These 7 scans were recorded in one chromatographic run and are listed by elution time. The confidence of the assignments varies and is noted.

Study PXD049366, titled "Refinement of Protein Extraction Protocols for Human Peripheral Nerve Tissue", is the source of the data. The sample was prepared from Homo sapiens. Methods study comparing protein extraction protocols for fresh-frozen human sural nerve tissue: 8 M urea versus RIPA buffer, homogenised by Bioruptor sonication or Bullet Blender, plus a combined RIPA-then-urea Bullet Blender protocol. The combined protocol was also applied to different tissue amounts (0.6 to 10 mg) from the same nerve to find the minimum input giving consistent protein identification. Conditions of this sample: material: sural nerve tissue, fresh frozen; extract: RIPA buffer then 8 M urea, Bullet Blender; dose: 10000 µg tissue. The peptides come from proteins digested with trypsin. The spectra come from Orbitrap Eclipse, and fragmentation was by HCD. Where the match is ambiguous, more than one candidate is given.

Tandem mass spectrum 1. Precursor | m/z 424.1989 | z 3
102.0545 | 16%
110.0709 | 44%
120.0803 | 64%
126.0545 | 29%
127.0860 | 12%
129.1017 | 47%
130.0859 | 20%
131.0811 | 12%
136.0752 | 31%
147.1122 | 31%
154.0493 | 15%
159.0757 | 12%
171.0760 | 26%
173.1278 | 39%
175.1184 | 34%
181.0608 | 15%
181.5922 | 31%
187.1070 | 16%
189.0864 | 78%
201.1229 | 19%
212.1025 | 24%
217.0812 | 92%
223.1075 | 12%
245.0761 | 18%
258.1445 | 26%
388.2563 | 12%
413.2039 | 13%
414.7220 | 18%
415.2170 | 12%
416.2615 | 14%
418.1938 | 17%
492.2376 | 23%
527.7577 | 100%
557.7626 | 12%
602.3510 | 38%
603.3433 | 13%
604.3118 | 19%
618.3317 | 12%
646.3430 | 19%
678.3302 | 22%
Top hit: SEASAFGASHHVA (prob. 0.70)
What each peak is: imm(E) at 102.0545, imm(H) at 110.0709, imm(F) at 120.0803, internal-AS-CO at 131.0811, internal-AS at 159.0757, a(2) at 189.0864, b(2) at 217.0812, y(8)++ at 413.2039, precursor-H2O+++ at 418.1938, y(10)++ at 492.2376, y(11)++ at 527.7577, y(7) at 678.3302

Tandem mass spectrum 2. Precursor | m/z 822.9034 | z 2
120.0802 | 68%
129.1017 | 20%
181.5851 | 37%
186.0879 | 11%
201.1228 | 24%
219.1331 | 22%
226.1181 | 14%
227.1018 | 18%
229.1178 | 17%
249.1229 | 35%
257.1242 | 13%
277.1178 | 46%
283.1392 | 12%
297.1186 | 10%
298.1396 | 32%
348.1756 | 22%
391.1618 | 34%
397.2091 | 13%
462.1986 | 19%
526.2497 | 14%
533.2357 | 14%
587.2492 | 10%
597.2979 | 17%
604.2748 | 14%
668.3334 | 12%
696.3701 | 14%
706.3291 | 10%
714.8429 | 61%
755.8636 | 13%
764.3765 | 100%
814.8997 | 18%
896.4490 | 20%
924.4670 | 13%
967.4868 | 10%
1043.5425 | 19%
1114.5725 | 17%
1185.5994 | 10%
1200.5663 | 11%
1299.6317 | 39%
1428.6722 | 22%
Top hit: VAEVLNDPENMEKR at M+1 (prob. 0.25) / MAQQAADKYLYVDK at M+1 (prob. 0.20)
What each peak is under the best match: b(9) at 967.4868

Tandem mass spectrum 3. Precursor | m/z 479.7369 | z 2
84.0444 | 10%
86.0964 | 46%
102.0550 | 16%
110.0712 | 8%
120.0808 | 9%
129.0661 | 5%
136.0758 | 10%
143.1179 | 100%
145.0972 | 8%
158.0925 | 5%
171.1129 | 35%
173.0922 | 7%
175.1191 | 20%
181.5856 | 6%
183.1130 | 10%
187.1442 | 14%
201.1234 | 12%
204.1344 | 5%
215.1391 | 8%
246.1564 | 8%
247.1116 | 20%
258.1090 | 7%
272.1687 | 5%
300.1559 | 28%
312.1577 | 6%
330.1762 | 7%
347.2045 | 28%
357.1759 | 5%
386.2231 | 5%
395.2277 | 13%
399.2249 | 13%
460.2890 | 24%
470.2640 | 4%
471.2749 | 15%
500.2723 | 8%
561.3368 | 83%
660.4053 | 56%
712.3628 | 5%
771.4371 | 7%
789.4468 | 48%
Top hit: AGEVINQPM (prob. 0.70)
What each peak is: imm(E-H2O) at 84.0444, imm(L/I) at 86.0964, imm(E) at 102.0550, b(2) at 129.0661, y(2) at 247.1116, b(3) at 258.1090, b(4) at 357.1759, b(5) at 470.2640, b(7) at 712.3628

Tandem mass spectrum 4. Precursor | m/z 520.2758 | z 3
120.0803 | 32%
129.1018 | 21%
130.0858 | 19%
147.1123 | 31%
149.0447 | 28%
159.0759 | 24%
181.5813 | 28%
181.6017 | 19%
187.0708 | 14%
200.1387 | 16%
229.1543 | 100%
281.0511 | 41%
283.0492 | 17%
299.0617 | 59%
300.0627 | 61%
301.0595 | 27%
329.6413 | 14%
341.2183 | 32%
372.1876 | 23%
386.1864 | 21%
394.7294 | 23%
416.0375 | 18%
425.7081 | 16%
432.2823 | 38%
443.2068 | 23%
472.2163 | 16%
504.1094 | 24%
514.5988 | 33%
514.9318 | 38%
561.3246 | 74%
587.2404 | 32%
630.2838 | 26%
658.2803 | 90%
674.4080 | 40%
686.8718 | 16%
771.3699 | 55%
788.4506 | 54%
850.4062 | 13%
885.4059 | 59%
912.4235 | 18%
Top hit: DAERDALNIETAIK (prob. 0.99)
Formula: C65H111N19O25; Order taken from the database: D1-A2, E3-R4, T11-I13
What each peak is: y(1)-H2O at 129.1018, y(1)-NH3 at 130.0858, y(1) at 147.1123, a(2) at 159.0759, b(2) at 187.0708, b(6)++ at 329.6413, internal-LNI at 341.2183, b(7)++ at 386.1864, y(7)++ at 394.7294, y(4) at 432.2823, b(8)++ at 443.2068, b(4) at 472.2163, precursor-NH3+++ at 514.5988, precursor-NH3+++ isotope at 514.9318, y(5) at 561.3246, b(5) at 587.2404, a(6) at 630.2838, b(6) at 658.2803, y(6) at 674.4080, y(12)++ at 686.8718, b(7) at 771.3699, y(7) at 788.4506, b(8) at 885.4059

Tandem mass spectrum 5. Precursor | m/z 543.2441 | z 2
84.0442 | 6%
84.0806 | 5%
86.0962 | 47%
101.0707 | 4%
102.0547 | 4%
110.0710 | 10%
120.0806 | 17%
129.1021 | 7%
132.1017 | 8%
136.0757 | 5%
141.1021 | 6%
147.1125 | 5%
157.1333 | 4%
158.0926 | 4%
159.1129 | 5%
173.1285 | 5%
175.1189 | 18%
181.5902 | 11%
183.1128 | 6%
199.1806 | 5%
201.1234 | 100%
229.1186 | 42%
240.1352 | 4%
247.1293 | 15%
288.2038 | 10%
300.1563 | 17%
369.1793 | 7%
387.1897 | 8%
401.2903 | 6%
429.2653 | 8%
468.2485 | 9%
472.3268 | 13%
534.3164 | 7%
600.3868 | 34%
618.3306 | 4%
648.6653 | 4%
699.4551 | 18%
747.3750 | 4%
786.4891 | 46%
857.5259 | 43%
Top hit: TDM(+15.99)FQTVDL (prob. 0.35)
What each peak is: imm(Q-NH3) at 84.0442, imm(L/I) at 86.0962, imm(Q) at 101.0707, imm(F) at 120.0806, y(1) at 132.1017, y(2)-H2O at 229.1186, y(2) at 247.1293

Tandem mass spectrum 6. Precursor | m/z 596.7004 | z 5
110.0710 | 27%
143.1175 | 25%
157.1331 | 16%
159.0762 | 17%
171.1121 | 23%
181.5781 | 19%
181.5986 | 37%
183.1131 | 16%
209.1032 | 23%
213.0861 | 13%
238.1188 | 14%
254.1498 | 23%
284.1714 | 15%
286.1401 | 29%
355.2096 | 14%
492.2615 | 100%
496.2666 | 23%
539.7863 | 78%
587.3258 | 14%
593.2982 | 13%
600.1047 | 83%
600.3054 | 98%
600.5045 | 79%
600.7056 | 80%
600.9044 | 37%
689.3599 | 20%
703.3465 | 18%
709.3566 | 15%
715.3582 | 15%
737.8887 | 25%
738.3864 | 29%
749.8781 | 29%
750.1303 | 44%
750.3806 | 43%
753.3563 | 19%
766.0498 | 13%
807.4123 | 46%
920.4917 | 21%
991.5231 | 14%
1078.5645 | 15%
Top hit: VADALTNAVAHVDDMPN(-17.03)ALSALSDLHAHK (prob. 0.20) / VADALTN(-17.03)AVAHVDDMPNALSALSDLHAHK (prob. 0.15)
What each peak is under the best match: imm(H) at 110.0710, a(2) at 143.1175, internal-SA at 159.0762, b(2) at 171.1121, internal-AH at 209.1032, y(2) at 284.1714, b(3) at 286.1401, y(3) at 355.2096, y(4) at 492.2615, y(9)++ at 496.2666, y(10)++ at 539.7863, y(11)-H2O++ at 587.3258, precursor-NH3^5 at 593.2982, y(6)-NH3 at 703.3465, b(8)-H2O at 738.3864, b(15)-H2O++ at 753.3563, y(7) at 807.4123, y(8) at 920.4917, y(9) at 991.5231, y(10) at 1078.5645

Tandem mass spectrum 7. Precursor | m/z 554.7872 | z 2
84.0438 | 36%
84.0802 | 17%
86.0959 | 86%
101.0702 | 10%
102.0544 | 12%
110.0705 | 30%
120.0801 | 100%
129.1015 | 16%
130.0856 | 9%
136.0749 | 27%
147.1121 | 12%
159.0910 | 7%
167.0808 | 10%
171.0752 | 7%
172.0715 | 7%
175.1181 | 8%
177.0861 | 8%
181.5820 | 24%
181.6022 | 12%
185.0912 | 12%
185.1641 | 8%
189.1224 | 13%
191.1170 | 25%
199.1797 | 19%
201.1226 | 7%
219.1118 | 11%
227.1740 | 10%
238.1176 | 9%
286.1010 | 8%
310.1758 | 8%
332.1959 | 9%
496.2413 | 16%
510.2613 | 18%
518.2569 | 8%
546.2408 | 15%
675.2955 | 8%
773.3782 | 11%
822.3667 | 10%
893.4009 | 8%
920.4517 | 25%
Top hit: AFLADPSAFVA (prob. 0.75)
What each peak is: imm(L/I) at 86.0959, imm(F) at 120.0801, internal-PS-H2O at 167.0808, internal-PS at 185.0912, y(2) at 189.1224, a(2) at 191.1170, b(2) at 219.1118, b(3) at 332.1959, b(5) at 518.2569, b(8) at 773.3782, b(9) at 920.4517